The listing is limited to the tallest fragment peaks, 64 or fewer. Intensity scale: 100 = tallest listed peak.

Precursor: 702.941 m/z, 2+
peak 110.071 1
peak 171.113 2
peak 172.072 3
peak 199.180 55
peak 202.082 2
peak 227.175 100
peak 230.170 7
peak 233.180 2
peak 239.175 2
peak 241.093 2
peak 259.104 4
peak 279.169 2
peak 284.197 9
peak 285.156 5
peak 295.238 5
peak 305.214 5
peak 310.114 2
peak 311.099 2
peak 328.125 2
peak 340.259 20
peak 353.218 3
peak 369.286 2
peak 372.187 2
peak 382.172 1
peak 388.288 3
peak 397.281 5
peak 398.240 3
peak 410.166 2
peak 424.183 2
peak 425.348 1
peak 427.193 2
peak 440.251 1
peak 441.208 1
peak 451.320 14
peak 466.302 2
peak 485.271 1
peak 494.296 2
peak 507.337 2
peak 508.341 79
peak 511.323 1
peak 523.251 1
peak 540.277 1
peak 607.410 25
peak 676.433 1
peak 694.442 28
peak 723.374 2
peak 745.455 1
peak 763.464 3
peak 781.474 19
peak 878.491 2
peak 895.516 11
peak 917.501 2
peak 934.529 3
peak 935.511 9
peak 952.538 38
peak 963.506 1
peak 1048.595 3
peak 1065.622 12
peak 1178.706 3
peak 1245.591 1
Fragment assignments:
int(IG) 171.113
int(GN) 172.072
a2 199.180
int(NS) 202.082
b2 227.175
int(GNS-H2O) 241.093
int(GNS) 259.104
int(IIG) 284.197
int(IGN) 285.156
whole tag 305.214
b3 340.259
int(IGNS) 372.187
int(LIIG) 397.281
int(IIGN) 398.240
y1 451.320
y2 508.341
y3 607.410
y4-H2O 676.433
y4 694.442
y5-H2O 763.464
y5 781.474
y6-NH3 878.491
y6 895.516
y7-H2O 934.529
y7-NH3 935.511
y7 952.538
y8-NH3 1048.595
y8 1065.622
y9 1178.706
Top hit: ILIIGNSSVGK(tmtpro) (confidence 0.40) / LLIIGNSSVGK(tmtpro) (confidence 0.40) / LLLIGNSSVGK(tmtpro) (confidence 0.20)
The sequence fits with Ile and with Leu.
Neutral mass: 1403.867 Da

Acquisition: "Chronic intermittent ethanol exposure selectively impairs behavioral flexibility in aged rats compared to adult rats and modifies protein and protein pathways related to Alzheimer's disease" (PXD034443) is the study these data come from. The specimen is from Rattus norvegicus. Sample conditions: material: hippocampus; time: young adult (8 weeks old at start); tmt mix: ethanol gavage and water gavage rats; fraction: 15. For digestion, trypsin was used. The instrument in this experiment was Q Exactive HF.